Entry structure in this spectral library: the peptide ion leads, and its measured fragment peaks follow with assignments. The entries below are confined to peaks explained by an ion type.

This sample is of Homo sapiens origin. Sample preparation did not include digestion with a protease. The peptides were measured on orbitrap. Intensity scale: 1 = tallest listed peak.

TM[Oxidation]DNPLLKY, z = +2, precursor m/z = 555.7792
- 84.081|0.49 <imm K-NH3>
- 86.097|1.00 <imm L/I>
- 87.056|0.18 <imm N>
- 88.040|0.06 <imm D>
- 136.076|0.66 <imm Y>
- 182.081|0.39 <y1>
- 185.092|0.09 <b2-CH4SO>
- 211.144|0.11 <int PL>
- 242.186|0.21 <int LK>
- 249.089|0.20 <b2>
- 293.150|0.06 <y2-NH3>
- 310.176|0.60 <y2>
- 324.229|0.11 <int PLL>
- 327.129|0.06 <int DNP>
- 423.258|0.07 <y3>
- 440.214|0.21 <int DNPL>
- 478.160|0.18 <b4>
- 575.215|0.07 <b5>
- 633.395|0.19 <y5>
- 688.296|0.06 <b6>
- 862.461|0.17 <y7>
Estimated confidence: very high

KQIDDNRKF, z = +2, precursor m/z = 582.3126
- 84.043|0.11 <imm Q-NH3>
- 84.081|0.97 <imm K-NH3>
- 86.097|0.06 <imm L/I>
- 101.071|0.09 <imm Q>
- 101.108|0.07 <a1>
- 239.150|0.11 <b2-H2O>
- 240.133|0.18 <b2-NH3>
- 257.160|0.06 <b2>
- 370.244|0.03 <b3>
- 564.324|0.31 <y4>
- 573.306|0.02 <prec-H2O(2+)>
- 600.293|0.02 <b5>
- 679.353|0.15 <y5>
- 794.379|0.34 <y6>
- 870.437|0.06 <b7>
- 907.461|0.82 <y7>
- 998.539|0.10 <b8>
- 1017.503|0.07 <y8-H2O>
- 1018.486|0.24 <y8-NH3>
- 1035.520|0.40 <y8>
- 1163.617|1.00 <prec>
Estimated confidence: very high

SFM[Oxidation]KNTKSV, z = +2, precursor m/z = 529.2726
- 84.081|0.42 <imm K-NH3>
- 120.081|0.08 <imm F>
- 187.108|0.11 <y2-H2O>
- 205.118|0.40 <y2>
- 207.112|1.00 <a2>
- 235.106|0.22 <b2>
- 344.193|0.06 <int KNT>
- 461.724|0.07 <b8-H2O(2+)>
- 676.394|0.11 <y6>
- 725.326|0.05 <b6>
- 759.433|0.19 <y7-CH4SO>
- 823.432|0.33 <y7>
- 876.454|0.09 <b8-CH4SO>
- 940.450|0.19 <b8>
Estimated confidence: very high

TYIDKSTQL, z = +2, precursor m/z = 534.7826
- 84.045|0.04 <imm Q-NH3>
- 84.081|0.19 <imm K-NH3>
- 86.097|0.22 <imm L/I>
- 101.071|0.07 <imm Q>
- 132.102|0.06 <y1>
- 136.075|0.19 <imm Y>
- 237.123|1.00 <a2>
- 243.133|0.04 <y2-NH3>
- 265.118|0.21 <b2>
- 357.212|0.04 <int IDK>
- 576.334|0.04 <y5>
- 673.348|0.09 <y6-H2O>
- 691.362|0.17 <y6>
- 787.420|0.05 <y7-NH3>
- 804.445|0.30 <y7>
Estimated confidence: very high